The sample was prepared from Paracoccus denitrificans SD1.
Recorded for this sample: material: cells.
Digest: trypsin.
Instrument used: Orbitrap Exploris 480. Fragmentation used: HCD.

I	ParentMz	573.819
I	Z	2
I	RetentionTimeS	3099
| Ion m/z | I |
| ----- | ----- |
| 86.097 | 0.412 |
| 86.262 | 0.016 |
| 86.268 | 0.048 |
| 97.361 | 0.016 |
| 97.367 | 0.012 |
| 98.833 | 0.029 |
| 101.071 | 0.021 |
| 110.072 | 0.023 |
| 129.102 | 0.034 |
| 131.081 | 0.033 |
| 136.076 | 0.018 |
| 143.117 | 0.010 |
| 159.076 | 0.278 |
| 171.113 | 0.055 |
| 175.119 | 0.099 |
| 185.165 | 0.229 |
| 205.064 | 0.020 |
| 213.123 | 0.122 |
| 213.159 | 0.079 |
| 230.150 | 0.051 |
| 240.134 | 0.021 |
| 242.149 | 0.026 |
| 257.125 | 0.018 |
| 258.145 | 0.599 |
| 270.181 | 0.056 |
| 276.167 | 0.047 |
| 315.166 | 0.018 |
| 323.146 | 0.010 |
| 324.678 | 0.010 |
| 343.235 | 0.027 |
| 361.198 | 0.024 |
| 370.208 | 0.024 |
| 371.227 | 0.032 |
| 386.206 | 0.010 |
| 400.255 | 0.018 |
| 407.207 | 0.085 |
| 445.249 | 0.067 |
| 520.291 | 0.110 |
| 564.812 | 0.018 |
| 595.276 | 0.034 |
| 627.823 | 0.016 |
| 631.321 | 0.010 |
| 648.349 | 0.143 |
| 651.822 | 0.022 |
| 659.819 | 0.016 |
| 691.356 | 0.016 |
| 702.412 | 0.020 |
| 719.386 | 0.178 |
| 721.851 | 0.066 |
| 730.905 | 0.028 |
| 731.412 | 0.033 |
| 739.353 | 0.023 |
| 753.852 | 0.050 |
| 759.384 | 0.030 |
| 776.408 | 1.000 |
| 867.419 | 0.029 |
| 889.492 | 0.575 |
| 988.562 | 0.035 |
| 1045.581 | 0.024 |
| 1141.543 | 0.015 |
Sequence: TGVLGAQLMTR
Match probability: 0.99
Modifications: none
Formula: C48H87N15O15S
Calculated monoisotopic mass: 1145.6227 Da
Intensity explained: 85%
Bonds covered: 10 of 10
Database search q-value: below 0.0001
Taxon: Paracoccus denitrificans
Ions assigned:
- 175.12: y1
- 276.17: y2
- 407.21: y3
- 520.29: y4
- 648.35: y5
- 324.68: y5^2
- 719.39: y6
- 776.41: y7
- 889.49: y8
- 445.25: y8^2
- 988.56: y9
- 1045.58: y10
- 159.08: b2
- 258.15: b3
- 371.23: b4
- 631.32: y5-NH3
- 759.38: y7-NH3
- 240.13: b3-H2O
- 131.08: a2
- 230.15: a3
- 343.24: a4
- 564.81: prec-H2O^2
- 143.12: int(LG-CO)
- 171.11: int(LG)
- 185.17: int(VL-CO)
- 213.16: int(VL)
- 242.15: int(QL)
- 257.13: int(GAQ)
- 270.18: int(GVL)
- 370.21: int(LGAQ)
- 86.10: L/I immonium
- 101.07: Q immonium